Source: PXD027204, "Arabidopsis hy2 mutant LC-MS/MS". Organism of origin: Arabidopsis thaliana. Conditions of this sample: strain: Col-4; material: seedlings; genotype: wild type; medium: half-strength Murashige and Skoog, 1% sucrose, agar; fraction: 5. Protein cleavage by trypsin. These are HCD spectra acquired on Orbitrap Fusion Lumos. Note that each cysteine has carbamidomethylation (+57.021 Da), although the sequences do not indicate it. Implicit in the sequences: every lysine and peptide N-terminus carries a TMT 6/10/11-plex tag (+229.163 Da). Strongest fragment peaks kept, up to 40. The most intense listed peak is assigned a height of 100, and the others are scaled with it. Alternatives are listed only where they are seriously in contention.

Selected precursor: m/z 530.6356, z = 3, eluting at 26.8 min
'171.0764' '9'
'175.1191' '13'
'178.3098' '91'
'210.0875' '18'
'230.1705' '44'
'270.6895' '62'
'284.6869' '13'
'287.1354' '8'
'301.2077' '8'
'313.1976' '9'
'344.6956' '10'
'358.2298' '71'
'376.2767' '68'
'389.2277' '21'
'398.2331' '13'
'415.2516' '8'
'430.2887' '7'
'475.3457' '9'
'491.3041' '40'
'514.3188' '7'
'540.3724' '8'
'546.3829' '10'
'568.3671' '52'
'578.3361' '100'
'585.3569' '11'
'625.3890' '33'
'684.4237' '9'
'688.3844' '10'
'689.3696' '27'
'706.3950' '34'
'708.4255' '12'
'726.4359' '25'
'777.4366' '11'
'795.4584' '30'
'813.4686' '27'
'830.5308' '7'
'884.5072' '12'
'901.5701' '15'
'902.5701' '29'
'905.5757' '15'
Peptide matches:
- QPIGTSAQSDK (confidence 0.99)
Mods: only the fixed ones
Formula: C62[13C]8H118N16[15N]2O23
Theoretical neutral mass: 1588.8826 Da
Backbone bonds with an ion: 9 of 10
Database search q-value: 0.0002
Precursor neutral mass: 1588.885 Da
Stretches of unproven order: P2-I3
Marked peaks:
230.1705	intact tag
287.1354	SAQ internal
344.6956	y(4)-H2O 2+
358.2298	b(1)
376.2767	y(1)
491.3041	y(2)
540.3724	a(3)
568.3671	b(3)
578.3361	y(3)
625.3890	b(4)
688.3844	y(4)-H2O
689.3696	y(4)-NH3
706.3950	y(4)
708.4255	b(5)-H2O
726.4359	b(5)
777.4366	y(5)
795.4584	b(6)-H2O
813.4686	b(6)
884.5072	b(7)